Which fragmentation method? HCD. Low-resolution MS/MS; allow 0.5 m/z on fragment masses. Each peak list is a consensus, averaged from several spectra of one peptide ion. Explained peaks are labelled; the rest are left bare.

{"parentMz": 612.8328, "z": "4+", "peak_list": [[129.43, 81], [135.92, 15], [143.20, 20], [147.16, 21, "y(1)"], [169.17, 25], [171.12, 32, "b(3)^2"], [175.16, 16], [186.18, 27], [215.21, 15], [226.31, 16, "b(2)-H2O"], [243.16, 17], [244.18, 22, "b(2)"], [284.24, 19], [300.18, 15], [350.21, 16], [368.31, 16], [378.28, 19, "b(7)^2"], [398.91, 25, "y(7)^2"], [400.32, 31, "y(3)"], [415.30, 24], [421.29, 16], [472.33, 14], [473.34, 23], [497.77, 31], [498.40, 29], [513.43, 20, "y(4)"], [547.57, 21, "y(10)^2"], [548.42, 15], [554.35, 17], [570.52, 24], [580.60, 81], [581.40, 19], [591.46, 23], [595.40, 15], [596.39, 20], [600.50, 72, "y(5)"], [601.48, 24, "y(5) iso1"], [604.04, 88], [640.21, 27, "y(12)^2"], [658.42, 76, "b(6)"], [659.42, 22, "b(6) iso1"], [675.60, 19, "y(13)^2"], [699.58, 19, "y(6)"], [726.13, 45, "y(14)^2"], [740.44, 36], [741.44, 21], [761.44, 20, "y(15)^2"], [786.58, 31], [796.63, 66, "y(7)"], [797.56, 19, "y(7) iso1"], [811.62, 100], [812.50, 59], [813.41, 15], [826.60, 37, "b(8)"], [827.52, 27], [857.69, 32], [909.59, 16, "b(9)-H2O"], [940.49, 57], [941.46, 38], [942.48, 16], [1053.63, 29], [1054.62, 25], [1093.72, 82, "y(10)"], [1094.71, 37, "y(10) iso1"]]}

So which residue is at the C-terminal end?
Lysine, K.

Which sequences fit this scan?
KDPTTDPATATAGKPAEPVSIPRK
Posterior probability: 99%